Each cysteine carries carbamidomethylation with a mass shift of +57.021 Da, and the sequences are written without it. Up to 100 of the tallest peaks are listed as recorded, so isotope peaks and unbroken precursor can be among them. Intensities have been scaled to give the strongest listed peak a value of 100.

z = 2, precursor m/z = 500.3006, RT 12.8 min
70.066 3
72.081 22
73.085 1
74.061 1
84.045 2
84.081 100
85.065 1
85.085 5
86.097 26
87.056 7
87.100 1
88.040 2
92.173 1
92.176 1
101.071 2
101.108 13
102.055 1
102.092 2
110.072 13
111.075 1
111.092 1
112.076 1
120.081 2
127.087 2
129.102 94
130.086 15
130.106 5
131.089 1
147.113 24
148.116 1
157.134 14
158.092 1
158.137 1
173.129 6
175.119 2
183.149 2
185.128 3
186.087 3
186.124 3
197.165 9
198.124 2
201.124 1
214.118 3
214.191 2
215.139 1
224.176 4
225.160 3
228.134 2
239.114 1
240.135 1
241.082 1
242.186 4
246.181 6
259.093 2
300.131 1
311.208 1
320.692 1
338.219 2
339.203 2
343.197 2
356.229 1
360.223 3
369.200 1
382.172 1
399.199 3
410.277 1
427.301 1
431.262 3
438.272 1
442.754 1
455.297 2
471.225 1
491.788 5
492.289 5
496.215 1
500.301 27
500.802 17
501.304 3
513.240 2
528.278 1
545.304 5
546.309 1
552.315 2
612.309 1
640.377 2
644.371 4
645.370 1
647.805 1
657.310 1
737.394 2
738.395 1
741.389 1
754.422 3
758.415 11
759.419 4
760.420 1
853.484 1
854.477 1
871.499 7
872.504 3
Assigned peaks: [(147.113, "y1"), (246.181, "y2"), (360.223, "y3"), (431.262, "y4"), (545.304, "y5"), (644.371, "y6"), (758.415, "y7"), (871.499, "y8"), (242.186, "b2"), (356.229, "b3"), (455.297, "b4"), (640.377, "b6"), (320.692, "b6 2+"), (754.422, "b7"), (853.484, "b8"), (129.102, "y1-H2O"), (130.086, "y1-NH3"), (343.197, "y3-NH3"), (528.278, "y5-NH3"), (741.389, "y7-NH3"), (854.477, "y8-NH3"), (224.176, "b2-H2O"), (225.160, "b2-NH3"), (338.219, "b3-H2O"), (339.203, "b3-NH3"), (438.272, "b4-NH3"), (552.315, "b5-NH3"), (737.394, "b7-NH3"), (369.200, "b7-NH3 2+"), (101.108, "a1"), (214.191, "a2"), (427.301, "a4"), (491.788, "precursor-NH3 2+"), (500.301, "precursor 2+"), (300.131, "int. NAN"), (399.199, "int. NVNA"), (72.081, "immonium V"), (84.081, "immonium K-NH3"), (86.097, "immonium L/I"), (87.056, "immonium N"), (73.085, "immonium V 13C"), (85.085, "immonium K-NH3 13C"), (87.100, "immonium L/I 13C"), (130.106, "y1-H2O 13C"), (131.089, "y1-NH3 13C"), (148.116, "y1 13C"), (492.289, "precursor-NH3 2+ 13C"), (500.802, "precursor 2+ 13C"), (501.304, "precursor 2+ 13C2"), (546.309, "y5 13C"), (645.370, "y6 13C"), (738.395, "b7-NH3 13C"), (759.419, "y7 13C"), (760.420, "y7 13C2"), (872.504, "y8 13C")]
First choice: KLNVNANVK
Estimated probability: 0.99
Modified residues: none; Formula: C43H78N14O13; Precursor mass error: -0.6 ppm; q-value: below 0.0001; Taxon: Aliivibrio salmonicida; Neutral mass: 998.587 Da; Residues whose order the peaks leave open: none

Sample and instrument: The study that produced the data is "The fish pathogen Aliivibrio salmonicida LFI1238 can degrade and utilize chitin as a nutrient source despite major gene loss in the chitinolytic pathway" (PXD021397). The sample under study is from Aliivibrio salmonicida LFI1238. Sample conditions: strain: LFI1238; medium: minimal medium with 1% beta-chitin as sole carbon source; time: mid-exponential phase. Digestion protease: trypsin. Instrument = Q Exactive; fragmentation = HCD.